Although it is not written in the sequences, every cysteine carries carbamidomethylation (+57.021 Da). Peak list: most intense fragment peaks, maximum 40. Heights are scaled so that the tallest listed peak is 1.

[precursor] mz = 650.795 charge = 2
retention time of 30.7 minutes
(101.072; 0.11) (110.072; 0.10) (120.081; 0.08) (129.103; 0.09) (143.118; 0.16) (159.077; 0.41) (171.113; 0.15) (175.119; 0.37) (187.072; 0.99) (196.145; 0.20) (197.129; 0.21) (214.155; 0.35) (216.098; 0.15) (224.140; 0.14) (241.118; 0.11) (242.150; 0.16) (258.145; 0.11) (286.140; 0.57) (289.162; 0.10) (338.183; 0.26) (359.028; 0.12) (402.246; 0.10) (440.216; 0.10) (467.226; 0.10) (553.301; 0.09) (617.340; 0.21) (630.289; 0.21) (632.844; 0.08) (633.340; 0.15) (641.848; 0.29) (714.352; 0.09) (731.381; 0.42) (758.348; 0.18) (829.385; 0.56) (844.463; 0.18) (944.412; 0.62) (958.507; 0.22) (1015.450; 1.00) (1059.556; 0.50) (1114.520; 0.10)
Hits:
1) DAVADAQYEYR, probability 99%
PTMs: none | Molecular formula: C56H81N15O21 | Calculated mass: 1299.5731 Da | Organism: Frankia alni
Assignments: 101.072 [immonium Q]; 143.118 [int(AV-CO)]; 159.077 [a2]; 171.113 [int(AV)]; 175.119 [y1]; 187.072 [b2]; 242.150 [int(AVA)]; 258.145 [a3]; 286.140 [b3]; 338.183 [y2]; 467.226 [y3]; 630.289 [y4]; 758.348 [y5]; 829.385 [y6]; 944.412 [y7]; 1015.450 [y8]; 1114.520 [y9]

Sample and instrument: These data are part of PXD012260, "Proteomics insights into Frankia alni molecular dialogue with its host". In terms of species, the sample is from Frankia alni ACN14a. The digestion used trypsin. Instrument used: Q Exactive.